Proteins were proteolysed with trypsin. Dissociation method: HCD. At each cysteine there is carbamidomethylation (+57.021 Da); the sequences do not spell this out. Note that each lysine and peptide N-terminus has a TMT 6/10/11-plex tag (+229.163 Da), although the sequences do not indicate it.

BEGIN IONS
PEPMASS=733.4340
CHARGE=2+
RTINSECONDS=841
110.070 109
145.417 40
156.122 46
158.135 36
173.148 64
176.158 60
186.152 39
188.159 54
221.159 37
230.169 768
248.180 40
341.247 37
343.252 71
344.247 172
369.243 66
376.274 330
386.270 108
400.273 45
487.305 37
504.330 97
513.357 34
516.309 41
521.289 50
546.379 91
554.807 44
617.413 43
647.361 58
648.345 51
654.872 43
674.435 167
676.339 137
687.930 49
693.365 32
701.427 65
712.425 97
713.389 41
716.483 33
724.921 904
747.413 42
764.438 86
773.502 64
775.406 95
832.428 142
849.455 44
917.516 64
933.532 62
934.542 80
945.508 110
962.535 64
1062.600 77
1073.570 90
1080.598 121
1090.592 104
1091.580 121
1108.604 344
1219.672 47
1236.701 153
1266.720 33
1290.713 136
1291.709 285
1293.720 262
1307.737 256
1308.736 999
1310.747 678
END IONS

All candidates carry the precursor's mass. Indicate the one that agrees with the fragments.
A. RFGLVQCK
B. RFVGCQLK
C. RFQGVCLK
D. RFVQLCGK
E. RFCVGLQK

E
Ion types: b and y; matched: 5 for A, 7 for B, 5 for C, 5 for D and 12 for E.

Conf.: very high, 99%
Fragment assignments: y1 = 376.274, y2 = 504.330, y3 = 617.413, y4 = 674.435, y5 = 773.502, y6 = 933.532, y7 = 1080.598, b1 = 386.270, b3 = 693.365, b5 = 849.455, b6 = 962.535, b7 = 1090.592, y2-NH3 = 487.305, b2-NH3 = 516.309, b3-NH3 = 676.339, b4-NH3 = 775.406, b5-NH3 = 832.428, b6-NH3 = 945.508, b7-NH3 = 1073.570, a6 = 934.542, a7 = 1062.600, precursor-NH3++ = 724.921, tag ion = 230.169